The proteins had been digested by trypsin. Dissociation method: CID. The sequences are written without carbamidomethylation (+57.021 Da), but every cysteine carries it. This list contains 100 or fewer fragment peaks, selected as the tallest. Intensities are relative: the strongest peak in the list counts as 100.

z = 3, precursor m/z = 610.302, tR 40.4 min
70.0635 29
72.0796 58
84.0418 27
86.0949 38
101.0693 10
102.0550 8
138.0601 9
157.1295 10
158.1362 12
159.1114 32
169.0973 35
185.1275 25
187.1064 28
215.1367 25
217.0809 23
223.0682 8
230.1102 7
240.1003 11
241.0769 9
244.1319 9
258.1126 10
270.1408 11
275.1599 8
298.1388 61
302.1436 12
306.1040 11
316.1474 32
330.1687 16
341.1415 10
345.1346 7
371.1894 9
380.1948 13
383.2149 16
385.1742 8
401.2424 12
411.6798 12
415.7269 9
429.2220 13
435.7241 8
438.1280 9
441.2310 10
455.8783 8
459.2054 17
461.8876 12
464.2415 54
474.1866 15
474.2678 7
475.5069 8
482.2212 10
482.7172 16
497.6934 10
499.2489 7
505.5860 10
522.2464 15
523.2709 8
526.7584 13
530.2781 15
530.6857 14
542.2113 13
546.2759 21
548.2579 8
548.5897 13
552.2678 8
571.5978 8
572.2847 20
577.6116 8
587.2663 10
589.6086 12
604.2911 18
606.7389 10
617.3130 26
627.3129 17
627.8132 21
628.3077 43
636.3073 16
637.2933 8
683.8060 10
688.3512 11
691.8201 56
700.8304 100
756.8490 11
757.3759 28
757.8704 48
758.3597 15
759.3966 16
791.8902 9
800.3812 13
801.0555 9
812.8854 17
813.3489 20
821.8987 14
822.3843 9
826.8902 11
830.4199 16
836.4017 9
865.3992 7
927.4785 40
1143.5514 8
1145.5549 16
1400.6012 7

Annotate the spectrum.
{"immonium P": 70.0635, "immonium V": 72.0796, "immonium L/I": 86.0949, "immonium Q": 101.0693, "immonium E": 102.0550, "a2": 159.1114, "b2-H2O": 169.0973, "b2": 187.1064, "internal SE": 217.0809, "b3-H2O": 298.1388, "b3": 316.1474, "internal IEQ": 371.1894, "y7++": 380.1948, "y3": 383.2149, "internal SEIE": 459.2054, "y9++": 464.2415, "y4": 546.2759, "y11++": 572.2847, "precursor-H2O+++": 604.2911, "y5": 617.3130, "y12-H2O++": 627.3129, "y12-H2O++ isotope": 627.8132, "y12++": 636.3073, "y6": 688.3512, "y13-H2O++": 691.8201, "y13++": 700.8304, "y14++": 757.3759, "y7": 759.3966, "y15-H2O++": 812.8854, "y15++": 821.8987, "y8": 830.4199, "y16++": 865.3992, "y9": 927.4785, "y11": 1143.5514}

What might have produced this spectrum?
VSEIEQTDPAAAAYHAR
ID confidence: confident

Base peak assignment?
m/z 700.8304 = y13++; the last 13 residues (EQTDPAAAAYHAR), charge 2+.

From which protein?
DUF2267 domain-containing protein (HFX_1777, I3R5H2), residues 77 to 93.

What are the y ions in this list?
y3, y4, y5, y6, y7, y8, y9, y11, y12, y13, y14, y15 and y16.

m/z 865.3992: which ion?
Peak m/z 865.3992 -> y16++: the last 16 residues (SEIEQTDPAAAAYHAR), charge 2+.